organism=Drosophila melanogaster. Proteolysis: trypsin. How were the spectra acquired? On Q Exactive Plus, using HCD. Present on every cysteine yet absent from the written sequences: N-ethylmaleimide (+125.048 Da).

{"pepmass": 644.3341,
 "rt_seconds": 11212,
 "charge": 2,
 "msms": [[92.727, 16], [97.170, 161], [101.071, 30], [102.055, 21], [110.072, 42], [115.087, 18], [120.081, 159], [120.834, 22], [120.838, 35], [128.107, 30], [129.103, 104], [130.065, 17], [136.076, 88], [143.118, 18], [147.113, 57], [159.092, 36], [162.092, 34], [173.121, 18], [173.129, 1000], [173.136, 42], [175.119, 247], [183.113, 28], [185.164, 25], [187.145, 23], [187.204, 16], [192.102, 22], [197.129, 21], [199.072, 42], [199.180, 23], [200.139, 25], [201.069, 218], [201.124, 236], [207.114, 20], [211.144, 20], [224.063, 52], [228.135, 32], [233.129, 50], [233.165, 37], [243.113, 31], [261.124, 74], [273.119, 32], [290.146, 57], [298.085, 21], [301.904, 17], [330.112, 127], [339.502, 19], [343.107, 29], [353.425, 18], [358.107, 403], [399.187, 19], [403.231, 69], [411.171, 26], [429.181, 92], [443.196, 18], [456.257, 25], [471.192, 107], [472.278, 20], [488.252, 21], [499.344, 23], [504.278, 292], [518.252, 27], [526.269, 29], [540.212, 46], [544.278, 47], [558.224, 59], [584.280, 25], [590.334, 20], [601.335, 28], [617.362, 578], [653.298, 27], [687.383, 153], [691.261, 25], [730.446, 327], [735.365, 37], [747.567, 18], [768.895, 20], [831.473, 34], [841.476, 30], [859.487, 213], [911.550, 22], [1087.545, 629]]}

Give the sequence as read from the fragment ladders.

In neutral form, the 2+ precursor at m/z 644.3341 has a mass of 1286.654 Da.

y ions, from the C-terminus, starting at water plus a proton (19.018):
y1 175.119: +156.101 = R
y2 290.146: +115.027 = D
y3 403.231: +113.085 = L/I
y4 504.278: +101.047 = T
y5 617.362: +113.084 = L/I
y6 730.446: +113.084 = L/I
y7 859.487: +129.041 = E
y8 1087.545: +228.058 = C(+125.05)
What remains between the final y ion and the whole peptide (MH+)? 200.12 = possibly L/I + S, or T + V

From a start of one proton (1.007), the b ions read from the N-terminal end:
b2 201.124: +200.117 = possibly L/I + S, or T + V
b3 429.181: +228.057 = C(+125.05)
b4 558.224: +129.043 = E

Putting the steps together: [gap 200.117]CELLTLDR. This is not a full sequence. L = Leu or Ile.

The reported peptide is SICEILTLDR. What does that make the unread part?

The gap of 200.117 is SI, calculated 200.116.
Calculated mass 1286.654 Da; observed 1286.654 Da.

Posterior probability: 99%
Labelled peaks:
  102.06 imm(E)
  173.13 a2
  175.12 y1
  183.11 b2-H2O
  201.12 b2
  273.12 y2-NH3
  290.15 y2
  330.11 internal-CE-CO
  358.11 internal-CE
  403.23 y3
  411.17 b3-H2O
  429.18 b3
  471.19 internal-ICE
  504.28 y4
  540.21 b4-H2O
  544.28 y8++
  558.22 b4
  617.36 y5
  653.30 b5-H2O
  730.45 y6
  841.48 y7-H2O
  859.49 y7
  1087.55 y8